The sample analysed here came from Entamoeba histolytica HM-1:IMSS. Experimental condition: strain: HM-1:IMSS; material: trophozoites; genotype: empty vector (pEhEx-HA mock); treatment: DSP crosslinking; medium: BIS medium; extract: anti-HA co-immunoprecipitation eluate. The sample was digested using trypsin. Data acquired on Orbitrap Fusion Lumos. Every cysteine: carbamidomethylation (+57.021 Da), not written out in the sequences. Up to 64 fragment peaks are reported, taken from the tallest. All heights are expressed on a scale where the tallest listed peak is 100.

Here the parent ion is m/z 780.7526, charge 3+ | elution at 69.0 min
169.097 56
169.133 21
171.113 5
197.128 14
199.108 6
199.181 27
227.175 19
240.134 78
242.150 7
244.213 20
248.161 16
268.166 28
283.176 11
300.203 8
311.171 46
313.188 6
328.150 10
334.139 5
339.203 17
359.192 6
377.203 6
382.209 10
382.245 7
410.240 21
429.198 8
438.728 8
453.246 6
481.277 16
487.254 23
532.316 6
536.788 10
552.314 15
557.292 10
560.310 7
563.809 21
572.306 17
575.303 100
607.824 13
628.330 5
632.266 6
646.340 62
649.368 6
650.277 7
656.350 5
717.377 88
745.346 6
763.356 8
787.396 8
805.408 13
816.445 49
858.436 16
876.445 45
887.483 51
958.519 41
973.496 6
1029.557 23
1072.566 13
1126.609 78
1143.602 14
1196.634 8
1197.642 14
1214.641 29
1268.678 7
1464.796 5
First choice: LLEGFSSAAPVAAPAAAVAAPTETK
Confidence: near certain
PTMs: none
Monoisotopic mass: 2339.2373 Da
Mass error: -0.6 ppm
Bond coverage: 17 of 24
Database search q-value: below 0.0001
Protein match: 60S acidic riboomal protein P1, putative (EHI_042920, C4M660)
Protein's organism: Entamoeba histolytica
Precursor neutral mass: 2339.236 Da
Labelled peaks: 169.097 -> internal-AP | 169.133 -> internal-PV-CO | 171.113 -> internal-VA | 197.128 -> internal-PV | 199.108 -> internal-PT | 199.181 -> a2 | 227.175 -> b2 | 240.134 -> internal-AAP | 242.150 -> internal-VAA | 248.161 -> y2 | 268.166 -> internal-APV | 311.171 -> internal-AAPA | 313.188 -> internal-AAAV | 328.150 -> internal-PTE | 334.139 -> internal-EGF | 339.203 -> internal-AAPV | 359.192 -> y7(2+) | 377.203 -> y3 | 410.240 -> internal-PAAAV | 429.198 -> internal-PTET | 481.277 -> internal-PAAAVA | 532.316 -> a5 | 557.292 -> y5-H2O | 560.310 -> b5 | 563.809 -> y12(2+) | 575.303 -> y5 | 628.330 -> y6-H2O | 646.340 -> y6 | 717.377 -> y7 | 787.396 -> b8-H2O | 805.408 -> b8 | 816.445 -> y8 | 858.436 -> b9-H2O | 876.445 -> b9 | 887.483 -> y9 | 958.519 -> y10 | 973.496 -> b10 | 1029.557 -> y11 | 1072.566 -> b11 | 1126.609 -> y12 | 1143.602 -> b12 | 1196.634 -> b13-H2O | 1197.642 -> y13 | 1214.641 -> b13 | 1268.678 -> y14 | 1464.796 -> y16